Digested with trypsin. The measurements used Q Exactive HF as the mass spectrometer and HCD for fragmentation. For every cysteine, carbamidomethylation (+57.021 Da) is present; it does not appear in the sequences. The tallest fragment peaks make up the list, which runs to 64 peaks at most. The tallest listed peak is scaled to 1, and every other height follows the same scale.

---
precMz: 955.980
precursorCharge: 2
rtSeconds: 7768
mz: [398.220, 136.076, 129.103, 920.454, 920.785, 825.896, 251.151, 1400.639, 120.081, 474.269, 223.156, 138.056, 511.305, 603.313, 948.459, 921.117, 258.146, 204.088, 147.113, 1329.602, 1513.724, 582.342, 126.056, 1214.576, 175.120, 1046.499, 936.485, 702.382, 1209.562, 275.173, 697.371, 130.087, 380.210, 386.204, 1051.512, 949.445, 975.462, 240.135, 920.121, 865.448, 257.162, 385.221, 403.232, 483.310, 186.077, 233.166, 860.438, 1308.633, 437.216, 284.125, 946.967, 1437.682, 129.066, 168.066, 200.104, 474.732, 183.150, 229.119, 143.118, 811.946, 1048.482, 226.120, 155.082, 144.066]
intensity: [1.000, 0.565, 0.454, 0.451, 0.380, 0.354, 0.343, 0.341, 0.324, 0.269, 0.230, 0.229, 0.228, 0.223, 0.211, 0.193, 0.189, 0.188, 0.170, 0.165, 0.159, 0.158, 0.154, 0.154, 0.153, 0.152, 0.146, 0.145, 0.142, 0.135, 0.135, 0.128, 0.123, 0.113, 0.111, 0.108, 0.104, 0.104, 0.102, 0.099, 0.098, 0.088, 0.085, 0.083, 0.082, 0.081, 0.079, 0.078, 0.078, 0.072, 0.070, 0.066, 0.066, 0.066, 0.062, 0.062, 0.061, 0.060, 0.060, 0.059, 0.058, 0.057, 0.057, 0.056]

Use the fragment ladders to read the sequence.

A precursor at m/z 955.980 with charge 2+ means a neutral mass of 1909.945 Da.

The y series is read from the C-terminus and starts from water plus a proton (19.018):
y1 147.113: +128.095 = K
y2 275.173: +128.060 = Q
y3 403.232: +128.059 = Q
y4 474.269: +71.037 = A
y5 603.313: +129.044 = E
y6 702.382: +99.069 = V
y7 865.448: +163.066 = Y
y8 936.485: +71.037 = A
y9 1051.512: +115.027 = D
y10 1214.576: +163.064 = Y
y11 1329.602: +115.026 = D
y12 1400.639: +71.037 = A
y13 1513.724: +113.085 = L/I
From: last y ion; to: whole peptide (MH+); difference: 397.23 = a gap of unknown composition

Start at 1.007 (a proton) and follow the b series from the N-terminus:
b? 398.220: +397.213 = a gap of unknown composition
b? 511.305: +113.085 = L/I
b? 582.342: +71.037 = A
b? 697.371: +115.029 = D
b? 860.438: +163.067 = Y
b? 975.462: +115.024 = D
b? 1046.499: +71.037 = A
b? 1209.562: +163.063 = Y
b? 1308.633: +99.071 = V
b? 1437.682: +129.049 = E

Together the steps give [gap 397.213]LADYDAYVEAQQK, with each open stretch written as its mass. Mass does not tell L from I, so L stands for either.

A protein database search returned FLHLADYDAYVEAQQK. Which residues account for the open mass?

397.213: FLH, 397.211 by calculation
Calculated mass 1909.921 Da; observed 1909.945 Da.

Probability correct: 99%
Fragment ions: 120.081 [imm F], 129.103 [y(1)-18], 130.087 [y(1)-17], 136.076 [imm Y], 147.113 [y(1)], 200.104 [int. AQ], 223.156 [int. LH-28], 229.119 [int. VE], 233.166 [a(2)], 251.151 [int. LH], 257.162 [y(2)-18], 258.146 [y(2)-17], 275.173 [y(2)], 380.210 [b(3)-18], 385.221 [y(3)-18], 386.204 [y(3)-17], 398.220 [b(3)], 403.232 [y(3)], 437.216 [int. HLAD], 474.269 [y(4)], 483.310 [a(4)], 511.305 [b(4)], 582.342 [b(5)], 603.313 [y(5)], 697.371 [b(6)], 702.382 [y(6)], 825.896 [y(14)^2+], 860.438 [b(7)], 865.448 [y(7)], 936.485 [y(8)], 946.967 [precursor-18^2+], 975.462 [b(8)], 1046.499 [b(9)], 1051.512 [y(9)], 1209.562 [b(10)], 1214.576 [y(10)], 1308.633 [b(11)], 1329.602 [y(11)], 1400.639 [y(12)], 1437.682 [b(12)], 1513.724 [y(13)]